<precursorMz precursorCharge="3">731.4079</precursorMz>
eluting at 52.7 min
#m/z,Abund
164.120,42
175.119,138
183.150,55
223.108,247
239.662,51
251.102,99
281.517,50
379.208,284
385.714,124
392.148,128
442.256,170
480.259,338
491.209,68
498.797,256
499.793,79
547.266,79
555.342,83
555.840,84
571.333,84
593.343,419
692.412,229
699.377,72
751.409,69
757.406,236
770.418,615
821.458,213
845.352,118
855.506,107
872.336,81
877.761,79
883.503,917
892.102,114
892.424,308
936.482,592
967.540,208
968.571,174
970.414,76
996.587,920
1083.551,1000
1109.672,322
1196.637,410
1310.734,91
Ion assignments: 175.119 y1+ +R; 379.208 y3+ +GF; 480.259 y4+ +T; 593.343 y5+ +I; 692.412 y6+ +V; 821.458 y7+ +E; 936.482 y8+ +D; 1083.551 y9+ +F; 1196.637 y10+ +I; 699.377 b7+; 770.418 b8+ +A; 385.714 b8++; 883.503 b9+ +L; 442.256 b9++; 996.587 b10+ +L; 498.797 b10++; 1109.672 b11+ +I; 555.342 b11++; 855.506 a9+; 392.148 internal-FDE; 555.840 b11++ isotope
Shortlist:
  RLATEAGALLIFDEVITGFR, firm, 99%
Precursor mass error: +0.8 ppm; Explained intensity: 76%; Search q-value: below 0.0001; Species: Ferrimicrobium acidiphilum; Neutral mass: 2191.202 Da

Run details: The sample originates from Ferrimicrobium acidiphilum DSM 19497. Conditions of this sample: strain: DSM 19497; material: cells. The protein sample was treated with trypsin for digestion. Spectra from Orbitrap Fusion, fragmentation method HCD.